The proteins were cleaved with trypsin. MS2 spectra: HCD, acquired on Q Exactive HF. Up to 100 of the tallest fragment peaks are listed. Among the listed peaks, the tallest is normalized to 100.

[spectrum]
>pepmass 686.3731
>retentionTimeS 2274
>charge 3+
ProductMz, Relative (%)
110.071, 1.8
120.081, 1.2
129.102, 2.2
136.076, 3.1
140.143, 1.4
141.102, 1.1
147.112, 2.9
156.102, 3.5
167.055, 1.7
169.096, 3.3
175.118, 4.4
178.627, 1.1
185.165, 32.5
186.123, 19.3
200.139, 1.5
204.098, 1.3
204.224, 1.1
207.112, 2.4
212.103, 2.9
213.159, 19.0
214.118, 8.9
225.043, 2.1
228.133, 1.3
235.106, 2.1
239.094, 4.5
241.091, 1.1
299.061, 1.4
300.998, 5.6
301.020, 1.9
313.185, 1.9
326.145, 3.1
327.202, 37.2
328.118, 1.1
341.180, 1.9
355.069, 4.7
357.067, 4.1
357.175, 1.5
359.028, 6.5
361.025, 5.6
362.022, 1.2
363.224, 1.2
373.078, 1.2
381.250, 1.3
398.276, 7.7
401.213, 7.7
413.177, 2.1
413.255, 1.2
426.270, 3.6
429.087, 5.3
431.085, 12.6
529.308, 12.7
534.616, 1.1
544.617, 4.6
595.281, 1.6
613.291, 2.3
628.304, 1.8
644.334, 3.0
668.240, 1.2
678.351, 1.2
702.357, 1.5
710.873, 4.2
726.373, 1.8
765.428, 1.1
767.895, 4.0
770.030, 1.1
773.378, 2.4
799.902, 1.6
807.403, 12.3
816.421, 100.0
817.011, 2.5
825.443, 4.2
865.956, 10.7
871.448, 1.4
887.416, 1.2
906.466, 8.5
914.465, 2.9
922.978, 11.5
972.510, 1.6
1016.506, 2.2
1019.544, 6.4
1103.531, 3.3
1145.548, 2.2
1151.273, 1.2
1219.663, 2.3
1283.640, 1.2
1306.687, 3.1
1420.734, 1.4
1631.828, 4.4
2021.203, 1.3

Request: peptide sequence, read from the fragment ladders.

Given a precursor m/z of 686.3731 and a charge of 3+, the neutral mass equals 2056.097 Da.

The y-ion series, read from the C-terminus, with a start of 19.018 (water plus a proton):
y1 175.118: +156.100 = R
y3 401.213: +226.095 = tentatively E + P, order unknown
y4 529.308: +128.095 = K
y5 644.334: +115.026 = D
y6 807.403: +163.069 = Y
y7 906.466: +99.063 = V
y8 1019.544: +113.078 = L/I
y ion 1219.663: +200.119 = tentatively L/I + S, or T + V, order unknown
y ion 1306.687: +87.024 = S
y ion 1420.734: +114.047 = N
y ion 1631.828: +211.094 = tentatively N + P, order unknown
MH+ minus the last y ion: 425.28 = a gap that this step does not resolve

With a proton (1.007) as the starting point, the b ladder from the N-terminus reads:
b2 213.159: +212.152 = tentatively L/I + V, order unknown
b3 327.202: +114.043 = N
b4 426.270: +99.068 = V

Result: (212.152 Da)NV(211.094 Da)NS(200.119 Da)LVYDK(226.095 Da)R, incomplete where a mass is shown. Mass does not tell L from I, so L stands for either.

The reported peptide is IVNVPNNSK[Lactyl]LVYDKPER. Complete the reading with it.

- IV: calculated 212.152, observed 212.152
- PN: calculated 211.096, observed 211.094
- K[Lactyl]: calculated 200.116, observed 200.119
- PE: calculated 226.095, observed 226.095
Peptide mass: 2056.095 Da (calculated).

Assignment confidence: probable, 90%
Peak identities: imm(Y) = 136.076; y_1 = 175.118; a_2 = 185.165; internal-VN-CO = 186.123; internal-PN = 212.103; b_2 = 213.159; internal-VN = 214.118; internal-VNV = 313.185; internal-PNN = 326.145; b_3 = 327.202; internal-DKP = 341.180; a_4 = 398.276; y_3 = 401.213; internal-PNNS = 413.177; b_4 = 426.270; y_4 = 529.308; internal-PNNSK[Lactyl] = 613.291; y_5 = 644.334; y_11-NH3 2+ = 702.357; y_11 2+ = 710.873; internal-PNNSK[Lactyl]L = 726.373; y_12 2+ = 767.895; y_6 = 807.403; y_13 2+ = 816.421; y_14 2+ = 865.956; y_7 = 906.466; y_15-NH3 2+ = 914.465; y_15 2+ = 922.978; y_16 2+ = 972.510; y_8 = 1019.544; y_9 = 1219.663; y_10 = 1306.687; y_11 = 1420.734; y_13 = 1631.828